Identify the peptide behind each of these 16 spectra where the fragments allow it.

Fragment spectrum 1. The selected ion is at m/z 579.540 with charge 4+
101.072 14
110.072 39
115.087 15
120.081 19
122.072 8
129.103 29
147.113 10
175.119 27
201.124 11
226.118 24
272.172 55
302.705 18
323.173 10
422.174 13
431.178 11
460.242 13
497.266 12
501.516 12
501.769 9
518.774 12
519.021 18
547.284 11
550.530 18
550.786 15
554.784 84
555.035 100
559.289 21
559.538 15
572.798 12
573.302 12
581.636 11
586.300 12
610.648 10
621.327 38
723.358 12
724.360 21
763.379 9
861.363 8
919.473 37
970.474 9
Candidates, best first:
1. EKHS(+79.97)LADIVPPQPVHNAEPR at M+1 [strong, 90%]
PTMs: phosphorylation on S4
Assigned peaks:
101.072 14 imm. Q
110.072 39 imm. H
115.087 15 none
120.081 19 none
122.072 8 none
129.103 29 none
147.113 10 none
175.119 27 y1
201.124 11 none
226.118 24 internal PQ
272.172 55 y2
302.705 18 none
323.173 10 internal PPQ
422.174 13 b7-18(2+)
431.178 11 b7(2+)
460.242 13 y8(2+)
497.266 12 none
501.516 12 none
501.769 9 none
518.774 12 none
519.021 18 none
547.284 11 y15(3+)
550.530 18 none
550.786 15 none
554.784 84 precursor-98(4+)
555.035 100 precursor-98(4+) iso1
559.289 21 none
559.538 15 none
572.798 12 y10(2+)
573.302 12 y10(2+) iso1
581.636 11 none
586.300 12 y5
610.648 10 none
621.327 38 y11(2+)
723.358 12 y6
724.360 21 y6 iso1
763.379 9 b7-98
861.363 8 b7
919.473 37 y8
970.474 9 none

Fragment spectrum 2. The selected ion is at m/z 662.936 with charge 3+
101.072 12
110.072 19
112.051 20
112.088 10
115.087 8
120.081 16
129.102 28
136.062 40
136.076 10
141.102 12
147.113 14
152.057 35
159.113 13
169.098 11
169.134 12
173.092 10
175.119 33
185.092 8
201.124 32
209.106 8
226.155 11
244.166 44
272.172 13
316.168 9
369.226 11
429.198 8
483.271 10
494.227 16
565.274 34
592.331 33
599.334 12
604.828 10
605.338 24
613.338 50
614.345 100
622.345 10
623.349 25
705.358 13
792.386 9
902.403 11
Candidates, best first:
1. DIQHAPGS(+79.97)NPSSGFST(+79.97)PK [weak, 50%]
2. DIQHAPGS(+79.97)NPSSGFS(+79.97)TPK [very weak, 25%]
3. DIQHAPGS(+79.97)NPSS(+79.97)GFSTPK [very weak, 10%]
4. something unlisted [very weak, 15%]
The doubt is over which residue is modified.
Assigned peaks under the best match:
101.072 12 imm. Q
110.072 19 imm. H
112.051 20 none
112.088 10 none
115.087 8 none
120.081 16 imm. F
129.102 28 y1-18
136.062 40 none
136.076 10 none
141.102 12 none
147.113 14 y1
152.057 35 none
159.113 13 none
169.098 11 none
169.134 12 none
173.092 10 none
175.119 33 none
185.092 8 none
201.124 32 a2
209.106 8 none
226.155 11 y2-18
244.166 44 y2
272.172 13 none
316.168 9 none
369.226 11 none
429.198 8 none
483.271 10 none
494.227 16 b4
565.274 34 b5
592.331 33 none
599.334 12 none
604.828 10 none
605.338 24 none
613.338 50 none
614.345 100 none
622.345 10 none
623.349 25 none
705.358 13 y7-98
792.386 9 y8-98
902.403 11 b9-98

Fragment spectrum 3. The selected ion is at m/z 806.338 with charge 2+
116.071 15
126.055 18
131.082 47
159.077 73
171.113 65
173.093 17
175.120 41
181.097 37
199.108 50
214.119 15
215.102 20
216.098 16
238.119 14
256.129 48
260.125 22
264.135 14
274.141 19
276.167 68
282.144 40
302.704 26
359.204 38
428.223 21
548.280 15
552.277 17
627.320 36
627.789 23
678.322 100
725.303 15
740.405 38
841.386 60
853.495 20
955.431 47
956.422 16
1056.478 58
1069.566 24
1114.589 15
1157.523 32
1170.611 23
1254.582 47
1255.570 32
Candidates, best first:
1. SATPTTNYGS(+79.97)FETR [very strong, 99%]
PTMs: phosphorylation on S10
Assigned peaks:
116.071 15 none
126.055 18 none
131.082 47 a2
159.077 73 b2
171.113 65 internal TP-28
173.093 17 internal AT
175.120 41 y1
181.097 37 internal TP-18
199.108 50 internal TP
214.119 15 none
215.102 20 none
216.098 16 internal TN
238.119 14 none
256.129 48 none
260.125 22 b3
264.135 14 none
274.141 19 none
276.167 68 y2
282.144 40 none
302.704 26 none
359.204 38 none
428.223 21 none
548.280 15 none
552.277 17 y4
627.320 36 none
627.789 23 y11-98(2+)
678.322 100 y6-98
725.303 15 none
740.405 38 none
841.386 60 y7-98
853.495 20 none
955.431 47 y8-98
956.422 16 none
1056.478 58 y9-98
1069.566 24 none
1114.589 15 none
1157.523 32 y10-98
1170.611 23 none
1254.582 47 y11-98
1255.570 32 none

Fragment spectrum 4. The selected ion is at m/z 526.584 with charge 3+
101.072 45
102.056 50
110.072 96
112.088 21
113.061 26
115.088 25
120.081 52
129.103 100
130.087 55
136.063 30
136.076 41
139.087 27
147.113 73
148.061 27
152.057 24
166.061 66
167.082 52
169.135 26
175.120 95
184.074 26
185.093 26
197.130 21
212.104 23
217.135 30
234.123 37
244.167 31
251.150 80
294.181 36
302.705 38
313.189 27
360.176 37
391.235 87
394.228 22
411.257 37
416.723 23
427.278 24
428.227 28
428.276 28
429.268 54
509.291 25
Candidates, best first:
1. IHADGTVS(+79.97)PTQPFK [moderate, 65%]
2. IHADGT(+79.97)VSPTQPFK [very weak, 20%]
3. IHADGTVSPT(+79.97)QPFK [very weak, 5%]
The doubt is over which residue is modified.
Assigned peaks under the best match:
101.072 45 imm. Q
102.056 50 none
110.072 96 imm. H
112.088 21 none
113.061 26 none
115.088 25 none
120.081 52 imm. F
129.103 100 y1-18
130.087 55 y1-17
136.063 30 none
136.076 41 none
139.087 27 none
147.113 73 y1
148.061 27 none
152.057 24 none
166.061 66 none
167.082 52 none
169.135 26 none
175.120 95 none
184.074 26 none
185.093 26 none
197.130 21 none
212.104 23 none
217.135 30 none
234.123 37 none
244.167 31 none
251.150 80 b2
294.181 36 y2
302.705 38 none
313.189 27 none
360.176 37 none
391.235 87 y3
394.228 22 none
411.257 37 none
416.723 23 none
427.278 24 none
428.227 28 none
428.276 28 none
429.268 54 none
509.291 25 none

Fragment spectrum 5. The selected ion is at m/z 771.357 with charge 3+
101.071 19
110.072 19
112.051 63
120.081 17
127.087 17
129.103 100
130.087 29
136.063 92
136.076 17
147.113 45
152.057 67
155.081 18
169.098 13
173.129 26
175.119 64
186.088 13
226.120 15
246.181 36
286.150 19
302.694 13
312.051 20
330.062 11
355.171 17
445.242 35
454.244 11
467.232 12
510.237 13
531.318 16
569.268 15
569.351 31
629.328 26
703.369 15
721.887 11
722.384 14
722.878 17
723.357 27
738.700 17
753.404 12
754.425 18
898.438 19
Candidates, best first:
1. RES(+79.97)VDGGSKPGM(+15.99)ALQGDEGVVK [very strong, 98%]
PTMs: phosphorylation on S3 and oxidation on M12
Assigned peaks:
101.071 19 imm. Q
110.072 19 none
112.051 63 none
120.081 17 none
127.087 17 none
129.103 100 y1-18
130.087 29 y1-17
136.063 92 none
136.076 17 none
147.113 45 y1
152.057 67 none
155.081 18 none
169.098 13 none
173.129 26 y3(2+)
175.119 64 none
186.088 13 none
226.120 15 none
246.181 36 y2
286.150 19 b2
302.694 13 none
312.051 20 none
330.062 11 none
355.171 17 b3-98
445.242 35 none
454.244 11 b4-98
467.232 12 none
510.237 13 none
531.318 16 y5
569.268 15 b5-98
569.351 31 none
629.328 26 none
703.369 15 y7
721.887 11 none
722.384 14 none
722.878 17 y14(2+)
723.357 27 none
738.700 17 precursor-98(3+)
753.404 12 none
754.425 18 none
898.438 19 b9-98

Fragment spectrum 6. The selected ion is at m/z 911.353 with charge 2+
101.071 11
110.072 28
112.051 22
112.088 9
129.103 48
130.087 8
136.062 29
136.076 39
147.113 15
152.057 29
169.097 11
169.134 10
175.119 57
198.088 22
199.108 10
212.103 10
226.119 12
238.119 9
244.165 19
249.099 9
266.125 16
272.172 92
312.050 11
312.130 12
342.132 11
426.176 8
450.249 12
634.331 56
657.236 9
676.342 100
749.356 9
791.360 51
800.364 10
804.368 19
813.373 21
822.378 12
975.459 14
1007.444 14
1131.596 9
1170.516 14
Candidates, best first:
1. NT(+79.97)GGNQYTDDPEFQR [strong, 90%]
PTMs: phosphorylation on T2
Assigned peaks:
101.071 11 imm. Q
110.072 28 none
112.051 22 none
112.088 9 imm. R-17
129.103 48 none
130.087 8 none
136.062 29 none
136.076 39 imm. Y
147.113 15 none
152.057 29 none
169.097 11 none
169.134 10 none
175.119 57 y1
198.088 22 b2-98
199.108 10 none
212.103 10 none
226.119 12 none
238.119 9 none
244.165 19 none
249.099 9 none
266.125 16 none
272.172 92 none
312.050 11 none
312.130 12 b4-98
342.132 11 internal DPE
426.176 8 b5-98
450.249 12 y3
634.331 56 none
657.236 9 none
676.342 100 y5
749.356 9 none
791.360 51 y6
800.364 10 none
804.368 19 none
813.373 21 none
822.378 12 none
975.459 14 none
1007.444 14 y8
1131.596 9 none
1170.516 14 y9

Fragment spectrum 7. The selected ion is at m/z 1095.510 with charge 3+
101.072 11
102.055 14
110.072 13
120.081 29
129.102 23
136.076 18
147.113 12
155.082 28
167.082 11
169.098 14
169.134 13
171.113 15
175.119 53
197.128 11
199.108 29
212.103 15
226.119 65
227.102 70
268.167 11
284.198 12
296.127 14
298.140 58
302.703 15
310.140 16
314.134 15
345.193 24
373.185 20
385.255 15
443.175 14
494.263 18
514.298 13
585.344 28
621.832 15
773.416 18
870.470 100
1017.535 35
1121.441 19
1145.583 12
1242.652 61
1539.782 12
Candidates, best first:
1. TSEPESEPS(+79.97)PLPEAITPEAPGAFPSTPAIER [very weak, 30%]
2. TS(+79.97)EPESEPSPLPEAITPEAPGAFPSTPAIER [very weak, 20%]
3. TSEPESEPSPLPEAIT(+79.97)PEAPGAFPSTPAIER [very weak, 15%]
4. TSEPES(+79.97)EPSPLPEAITPEAPGAFPSTPAIER [very weak, 15%]
5. something unlisted [very weak, 20%]
The doubt is over which residue is modified.
Assigned peaks under the best match:
101.072 11 none
102.055 14 imm. E
110.072 13 none
120.081 29 imm. F
129.102 23 none
136.076 18 none
147.113 12 none
155.082 28 none
167.082 11 none
169.098 14 none
169.134 13 none
171.113 15 none
175.119 53 y1
197.128 11 none
199.108 29 none
212.103 15 none
226.119 65 internal APG
227.102 70 none
268.167 11 none
284.198 12 none
296.127 14 internal SEP-18
298.140 58 internal PEA
302.703 15 none
310.140 16 none
314.134 15 internal SEP
345.193 24 none
373.185 20 internal PGAF
385.255 15 none
443.175 14 internal SEPE
494.263 18 none
514.298 13 none
585.344 28 y5
621.832 15 y12(2+)
773.416 18 y7
870.470 100 y8
1017.535 35 y9
1121.441 19 none
1145.583 12 y11
1242.652 61 y12
1539.782 12 y15

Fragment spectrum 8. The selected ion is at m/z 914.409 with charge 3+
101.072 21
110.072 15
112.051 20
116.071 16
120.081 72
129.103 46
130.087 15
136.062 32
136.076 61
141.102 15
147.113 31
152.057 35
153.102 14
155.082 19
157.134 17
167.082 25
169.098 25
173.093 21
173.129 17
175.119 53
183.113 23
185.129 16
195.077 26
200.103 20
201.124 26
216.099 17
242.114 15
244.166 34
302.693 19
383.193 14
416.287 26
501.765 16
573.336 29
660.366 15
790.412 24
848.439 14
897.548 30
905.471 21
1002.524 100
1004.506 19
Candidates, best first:
1. AQNTGTSTGSFGSGSFAT(+79.97)PGSTSPTLSR [very weak, 25%]
2. AQNTGTS(+79.97)TGSFGSGSFATPGSTSPTLSR [very weak, 10%]
3. AQNTGTSTGSFGSGS(+79.97)FATPGSTSPTLSR [very weak, 10%]
4. AQNT(+79.97)GTSTGSFGSGSFATPGSTSPTLSR [very weak, 10%]
5. something unlisted [weak, 45%]
The doubt is over which residue is modified.
Assigned peaks under the best match:
101.072 21 imm. Q
110.072 15 none
112.051 20 none
116.071 16 none
120.081 72 imm. F
129.103 46 none
130.087 15 none
136.062 32 none
136.076 61 none
141.102 15 none
147.113 31 none
152.057 35 none
153.102 14 none
155.082 19 none
157.134 17 none
167.082 25 none
169.098 25 none
173.093 21 none
173.129 17 none
175.119 53 y1
183.113 23 none
185.129 16 none
195.077 26 none
200.103 20 b2
201.124 26 none
216.099 17 none
242.114 15 internal PGS
244.166 34 none
302.693 19 none
383.193 14 none
416.287 26 none
501.765 16 y10(2+)
573.336 29 y5
660.366 15 y6
790.412 24 none
848.439 14 none
897.548 30 none
905.471 21 y9
1002.524 100 y10
1004.506 19 none

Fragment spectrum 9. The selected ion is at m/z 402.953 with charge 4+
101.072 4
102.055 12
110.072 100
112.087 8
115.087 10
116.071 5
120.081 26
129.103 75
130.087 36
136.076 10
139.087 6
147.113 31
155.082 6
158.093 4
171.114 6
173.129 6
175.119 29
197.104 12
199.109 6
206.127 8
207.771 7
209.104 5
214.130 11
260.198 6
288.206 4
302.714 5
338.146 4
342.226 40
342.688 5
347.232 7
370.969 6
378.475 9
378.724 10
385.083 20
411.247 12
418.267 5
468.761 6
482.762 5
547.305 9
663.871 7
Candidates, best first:
1. GRKS(+79.97)PTFAHEASLK [strong, 95%]
PTMs: phosphorylation on S4
Assigned peaks:
101.072 4 none
102.055 12 imm. E
110.072 100 imm. H
112.087 8 imm. R-17
115.087 10 none
116.071 5 none
120.081 26 imm. F
129.103 75 y1-18
130.087 36 y1-17
136.076 10 none
139.087 6 none
147.113 31 y1
155.082 6 none
158.093 4 none
171.114 6 internal PT-28
173.129 6 none
175.119 29 none
197.104 12 b2-17
199.109 6 internal PT
206.127 8 b4-98(2+)
207.771 7 none
209.104 5 internal AH
214.130 11 b2
260.198 6 y2
288.206 4 none
302.714 5 none
338.146 4 internal AHE
342.226 40 b3
342.688 5 y6(2+)
347.232 7 y3
370.969 6 none
378.475 9 none
378.724 10 none
385.083 20 none
411.247 12 b4-98
418.267 5 y4
468.761 6 none
482.762 5 b9-98(2+)
547.305 9 y5
663.871 7 none

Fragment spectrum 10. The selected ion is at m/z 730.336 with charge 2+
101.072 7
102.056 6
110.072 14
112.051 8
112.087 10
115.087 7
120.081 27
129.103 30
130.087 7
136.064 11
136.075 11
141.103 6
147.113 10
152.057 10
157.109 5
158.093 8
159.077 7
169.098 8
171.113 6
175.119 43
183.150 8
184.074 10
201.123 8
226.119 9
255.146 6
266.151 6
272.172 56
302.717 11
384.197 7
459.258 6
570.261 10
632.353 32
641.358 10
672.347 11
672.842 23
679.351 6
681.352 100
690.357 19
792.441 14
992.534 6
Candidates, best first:
1. RT(+79.97)GSADIGAAFASR [weak, 50%]
2. RTGS(+79.97)ADIGAAFASR [very weak, 35%]
The doubt is over which residue is modified.
Assigned peaks under the best match:
101.072 7 none
102.056 6 none
110.072 14 none
112.051 8 none
112.087 10 imm. R-17
115.087 7 none
120.081 27 imm. F
129.103 30 none
130.087 7 none
136.064 11 none
136.075 11 none
141.103 6 none
147.113 10 none
152.057 10 none
157.109 5 y1-18
158.093 8 y1-17
159.077 7 none
169.098 8 none
171.113 6 none
175.119 43 y1
183.150 8 none
184.074 10 none
201.123 8 none
226.119 9 none
255.146 6 none
266.151 6 none
272.172 56 none
302.717 11 none
384.197 7 b4-98
459.258 6 none
570.261 10 b6-98
632.353 32 none
641.358 10 none
672.347 11 none
672.842 23 none
679.351 6 y7
681.352 100 precursor-98(2+)
690.357 19 none
792.441 14 y8
992.534 6 none

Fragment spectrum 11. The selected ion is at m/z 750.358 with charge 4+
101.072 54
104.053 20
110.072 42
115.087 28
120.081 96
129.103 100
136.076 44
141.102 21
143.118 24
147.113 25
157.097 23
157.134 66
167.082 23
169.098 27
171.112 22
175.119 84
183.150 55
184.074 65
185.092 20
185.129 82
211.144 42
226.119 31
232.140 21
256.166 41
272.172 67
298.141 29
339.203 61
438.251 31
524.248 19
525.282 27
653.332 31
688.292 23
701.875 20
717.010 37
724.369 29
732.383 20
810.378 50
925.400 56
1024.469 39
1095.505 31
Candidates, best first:
1. QNSTATKEPSVAGT(+79.97)PLQIAVDSAQEYGR [very weak, 25%]
2. QNS(+79.97)TATKEPSVAGTPLQIAVDSAQEYGR [very weak, 20%]
3. QNSTATKEPS(+79.97)VAGTPLQIAVDSAQEYGR [very weak, 20%]
4. QNST(+79.97)ATKEPSVAGTPLQIAVDSAQEYGR [very weak, 15%]
5. something unlisted [very weak, 20%]
The doubt is over which residue is modified.
Assigned peaks under the best match:
101.072 54 a1
104.053 20 none
110.072 42 none
115.087 28 none
120.081 96 none
129.103 100 none
136.076 44 imm. Y
141.102 21 none
143.118 24 none
147.113 25 none
157.097 23 none
157.134 66 none
167.082 23 none
169.098 27 none
171.112 22 none
175.119 84 y1
183.150 55 none
184.074 65 none
185.092 20 none
185.129 82 none
211.144 42 none
226.119 31 none
232.140 21 y2
256.166 41 none
272.172 67 none
298.141 29 none
339.203 61 internal PLQ
438.251 31 none
524.248 19 y4
525.282 27 none
653.332 31 none
688.292 23 none
701.875 20 none
717.010 37 none
724.369 29 none
732.383 20 none
810.378 50 y7
925.400 56 y8
1024.469 39 y9
1095.505 31 y10

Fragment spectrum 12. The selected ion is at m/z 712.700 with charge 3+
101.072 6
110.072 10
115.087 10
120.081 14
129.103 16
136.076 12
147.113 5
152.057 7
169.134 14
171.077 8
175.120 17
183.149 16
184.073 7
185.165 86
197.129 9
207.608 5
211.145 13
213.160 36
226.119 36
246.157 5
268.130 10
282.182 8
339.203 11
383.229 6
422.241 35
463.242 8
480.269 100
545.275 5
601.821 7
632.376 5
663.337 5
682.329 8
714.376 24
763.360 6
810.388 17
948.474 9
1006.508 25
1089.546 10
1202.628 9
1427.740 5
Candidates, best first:
1. IVSTPLPQLT(+79.97)PVQSDPHAR [very strong, 99%]
PTMs: phosphorylation on T10
Assigned peaks:
101.072 6 imm. Q
110.072 10 imm. H
115.087 10 none
120.081 14 none
129.103 16 none
136.076 12 none
147.113 5 none
152.057 7 none
169.134 14 internal PV-28
171.077 8 none
175.120 17 y1
183.149 16 internal PL-28
184.073 7 none
185.165 86 a2
197.129 9 internal PV
207.608 5 none
211.145 13 internal PL
213.160 36 b2
226.119 36 internal PQ
246.157 5 y2
268.130 10 none
282.182 8 b3-18
339.203 11 internal LPQ
383.229 6 b4-18
422.241 35 none
463.242 8 y4-17
480.269 100 y4
545.275 5 y10-98(2+)
601.821 7 y11-98(2+)
632.376 5 none
663.337 5 none
682.329 8 y6
714.376 24 y13-98(2+)
763.360 6 y13(2+)
810.388 17 y7
948.474 9 none
1006.508 25 y9
1089.546 10 y10-98
1202.628 9 y11-98
1427.740 5 y13-98

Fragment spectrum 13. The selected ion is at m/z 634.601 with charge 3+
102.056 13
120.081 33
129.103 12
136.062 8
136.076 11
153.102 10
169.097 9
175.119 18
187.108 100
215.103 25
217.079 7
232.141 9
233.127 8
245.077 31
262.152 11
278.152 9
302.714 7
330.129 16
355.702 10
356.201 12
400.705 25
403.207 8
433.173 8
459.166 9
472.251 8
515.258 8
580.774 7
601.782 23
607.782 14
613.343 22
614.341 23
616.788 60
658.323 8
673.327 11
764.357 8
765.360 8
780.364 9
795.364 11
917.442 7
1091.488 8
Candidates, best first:
1. DVDELPYGDERPS(+79.97)SSR [weak, 45%]
2. DVDELPYGDERPSS(+79.97)SR [weak, 45%]
3. DVDELPYGDERPSSS(+79.97)R [very weak, 10%]
The doubt is over which residue is modified.
Assigned peaks under the best match:
102.056 13 imm. E
120.081 33 none
129.103 12 none
136.062 8 none
136.076 11 imm. Y
153.102 10 none
169.097 9 none
175.119 18 y1
187.108 100 a2
215.103 25 b2
217.079 7 none
232.141 9 none
233.127 8 none
245.077 31 internal DE
262.152 11 y2
278.152 9 none
302.714 7 none
330.129 16 b3
355.702 10 none
356.201 12 none
400.705 25 y7-98(2+)
403.207 8 none
433.173 8 internal PYGD
459.166 9 b4
472.251 8 none
515.258 8 y5-98
580.774 7 none
601.782 23 none
607.782 14 none
613.343 22 none
614.341 23 none
616.788 60 y11-98(2+)
658.323 8 none
673.327 11 y12-98(2+)
764.357 8 none
765.360 8 none
780.364 9 none
795.364 11 y14-98(2+)
917.442 7 none
1091.488 8 none

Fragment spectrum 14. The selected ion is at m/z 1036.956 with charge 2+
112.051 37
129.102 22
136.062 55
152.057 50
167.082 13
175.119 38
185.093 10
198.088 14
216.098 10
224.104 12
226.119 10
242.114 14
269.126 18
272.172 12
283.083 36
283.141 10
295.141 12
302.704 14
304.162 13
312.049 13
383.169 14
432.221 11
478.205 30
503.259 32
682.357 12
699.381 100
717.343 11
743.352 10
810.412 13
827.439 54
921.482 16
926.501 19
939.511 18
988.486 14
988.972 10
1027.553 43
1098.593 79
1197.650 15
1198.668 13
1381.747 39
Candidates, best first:
1. TS(+79.97)AANS(+79.97)PSVATVQPVAQER [weak, 60%]
2. T(+79.97)SAANS(+79.97)PSVATVQPVAQER [very weak, 35%]
The doubt is over which residue is modified.
Assigned peaks under the best match:
112.051 37 none
129.102 22 none
136.062 55 none
152.057 50 none
167.082 13 internal PS-18
175.119 38 y1
185.093 10 internal PS
198.088 14 none
216.098 10 none
224.104 12 none
226.119 10 internal QP
242.114 14 b3-98
269.126 18 none
272.172 12 none
283.083 36 none
283.141 10 none
295.141 12 none
302.704 14 none
304.162 13 y2
312.049 13 none
383.169 14 none
432.221 11 y3
478.205 30 none
503.259 32 y4
682.357 12 y6-17
699.381 100 y6
717.343 11 none
743.352 10 none
810.412 13 y7-17
827.439 54 y7
921.482 16 none
926.501 19 y8
939.511 18 none
988.486 14 none
988.972 10 none
1027.553 43 y9
1098.593 79 y10
1197.650 15 y11
1198.668 13 none
1381.747 39 y13

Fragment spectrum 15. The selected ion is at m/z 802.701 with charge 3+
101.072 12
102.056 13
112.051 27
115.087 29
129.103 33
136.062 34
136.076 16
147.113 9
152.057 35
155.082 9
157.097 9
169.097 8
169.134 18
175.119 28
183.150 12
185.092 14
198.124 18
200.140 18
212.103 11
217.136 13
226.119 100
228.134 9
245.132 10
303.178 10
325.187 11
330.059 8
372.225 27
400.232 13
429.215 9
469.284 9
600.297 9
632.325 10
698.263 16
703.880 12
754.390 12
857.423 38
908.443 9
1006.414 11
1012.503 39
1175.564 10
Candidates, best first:
1. RSS(+79.97)MVGPPNPQYPQQQMPQR [weak, 45%]
2. RS(+79.97)SMVGPPNPQYPQQQMPQR [weak, 40%]
The doubt is over which residue is modified.
Assigned peaks under the best match:
101.072 12 imm. Q
102.056 13 none
112.051 27 none
115.087 29 none
129.103 33 none
136.062 34 none
136.076 16 imm. Y
147.113 9 none
152.057 35 none
155.082 9 none
157.097 9 none
169.097 8 none
169.134 18 none
175.119 28 y1
183.150 12 none
185.092 14 none
198.124 18 none
200.140 18 none
212.103 11 none
217.136 13 none
226.119 100 none
228.134 9 none
245.132 10 none
303.178 10 y2
325.187 11 none
330.059 8 none
372.225 27 none
400.232 13 y3
429.215 9 none
469.284 9 none
600.297 9 b6-98
632.325 10 none
698.263 16 b6
703.880 12 none
754.390 12 none
857.423 38 none
908.443 9 b9-98
1006.414 11 b9
1012.503 39 y8
1175.564 10 y9

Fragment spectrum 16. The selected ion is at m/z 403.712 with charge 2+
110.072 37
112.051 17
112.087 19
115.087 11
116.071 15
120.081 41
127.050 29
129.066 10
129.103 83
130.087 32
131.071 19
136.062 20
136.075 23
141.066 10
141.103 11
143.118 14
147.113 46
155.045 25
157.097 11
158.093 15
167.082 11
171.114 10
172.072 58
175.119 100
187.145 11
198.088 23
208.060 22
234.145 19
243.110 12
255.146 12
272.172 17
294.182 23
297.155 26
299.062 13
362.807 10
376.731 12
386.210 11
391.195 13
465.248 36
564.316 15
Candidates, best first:
1. GNAVGNFK [very strong, 99%]
PTMs: none
Assigned peaks:
110.072 37 none
112.051 17 none
112.087 19 none
115.087 11 none
116.071 15 none
120.081 41 imm. F
127.050 29 none
129.066 10 none
129.103 83 y1-18
130.087 32 y1-17
131.071 19 none
136.062 20 none
136.075 23 none
141.066 10 none
141.103 11 none
143.118 14 none
147.113 46 y1
155.045 25 b2-17
157.097 11 none
158.093 15 none
167.082 11 none
171.114 10 none
172.072 58 b2
175.119 100 none
187.145 11 none
198.088 23 none
208.060 22 none
234.145 19 none
243.110 12 b3
255.146 12 none
272.172 17 none
294.182 23 y2
297.155 26 none
299.062 13 none
362.807 10 none
376.731 12 none
386.210 11 none
391.195 13 y3-17
465.248 36 y4
564.316 15 y5

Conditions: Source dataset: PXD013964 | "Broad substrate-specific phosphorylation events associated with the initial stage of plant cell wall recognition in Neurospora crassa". organism=Neurospora crassa. Protease: trypsin. The experiment used Q Exactive as its mass spectrometer.